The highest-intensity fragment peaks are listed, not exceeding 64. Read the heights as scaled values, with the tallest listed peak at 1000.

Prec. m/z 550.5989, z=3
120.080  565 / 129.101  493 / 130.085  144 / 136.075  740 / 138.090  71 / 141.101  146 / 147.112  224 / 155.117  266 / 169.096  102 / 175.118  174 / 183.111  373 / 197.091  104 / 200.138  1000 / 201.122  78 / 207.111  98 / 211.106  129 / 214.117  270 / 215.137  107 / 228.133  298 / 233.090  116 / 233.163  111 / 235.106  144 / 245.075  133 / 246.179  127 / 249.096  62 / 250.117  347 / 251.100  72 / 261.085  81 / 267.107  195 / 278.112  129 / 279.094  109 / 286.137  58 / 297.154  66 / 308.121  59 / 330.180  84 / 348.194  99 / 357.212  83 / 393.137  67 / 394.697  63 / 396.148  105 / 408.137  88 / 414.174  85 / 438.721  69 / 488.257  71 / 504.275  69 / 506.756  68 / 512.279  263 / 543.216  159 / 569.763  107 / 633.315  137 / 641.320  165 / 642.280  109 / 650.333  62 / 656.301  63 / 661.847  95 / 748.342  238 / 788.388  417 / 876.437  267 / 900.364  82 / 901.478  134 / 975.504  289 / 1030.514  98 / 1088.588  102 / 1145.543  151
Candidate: NLNYDEIFEHEVK
Certainty: confident, 99%
Calculated monoisotopic mass: 1648.7733 Da; Error: +1.0 ppm; Backbone bonds with an ion: 9 of 12; Order not shown by the fragments: N1-L2, N3-Y4, H10-E11
Matched peaks: 200.138 a(2) | 136.075 imm Y | 120.080 imm F | 129.101 y(1)-H2O | 788.388 y(6) | 250.117 internal-NY-CO | 228.133 b(2) | 512.279 y(4) | 147.112 y(1) | 267.107 internal-EH | 641.320 y(5) | 543.216 internal-FEHE | 1145.543 y(9) | 130.085 y(1)-NH3 | 901.478 y(7) | 245.075 internal-DE | 211.106 b(2)-NH3 | 278.112 internal-NY | 246.179 y(2) | 279.094 internal-YD | 396.148 internal-EHE | 1030.514 y(8) | 408.137 internal-YDE | 414.174 internal-FEH | 357.212 y(3)-H2O | 251.100 internal-YD-CO | 506.756 y(8)-H2O++ | 393.137 internal-NYD | 394.697 y(6)++ | 249.096 internal-EH-H2O

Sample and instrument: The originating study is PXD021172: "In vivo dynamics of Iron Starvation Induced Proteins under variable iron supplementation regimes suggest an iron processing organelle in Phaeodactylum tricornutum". Sample organism: Phaeodactylum tricornutum. The sample: material: cells. For digestion, trypsin was used. Acquisition was done on Q Exactive Plus.